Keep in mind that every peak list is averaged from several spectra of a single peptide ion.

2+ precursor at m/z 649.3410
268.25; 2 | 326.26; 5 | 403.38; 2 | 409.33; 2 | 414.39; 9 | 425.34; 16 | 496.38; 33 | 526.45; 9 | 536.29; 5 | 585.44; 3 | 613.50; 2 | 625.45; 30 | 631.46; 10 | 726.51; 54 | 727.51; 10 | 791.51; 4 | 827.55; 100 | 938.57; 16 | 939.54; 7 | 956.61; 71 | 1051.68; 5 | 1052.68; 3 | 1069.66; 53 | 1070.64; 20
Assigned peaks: 425.34: y3 +IHR, 496.38: y4 +A, 625.45: y5 +E, 726.51: y6 +T, 827.55: y7 +T, 414.39: y7^2, 956.61: y8 +E, 1069.66: y9 +L, 938.57: y8-H2O, 1051.68: y9-H2O, 526.45: y9-H2O^2, 727.51: y6 M+1, 1070.64: y9 M+1
Candidates, best first:
1. EVLETTEAIHR, probability 99%
PTMs: none
Calculated mass: 1296.6674 Da
Explained intensity: 90%
Cleavages seen: 7 of 10

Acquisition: Species: Zea mays. Fragmentation technique: HCD. Fragments were measured at unit resolution, so match them within 0.5 m/z.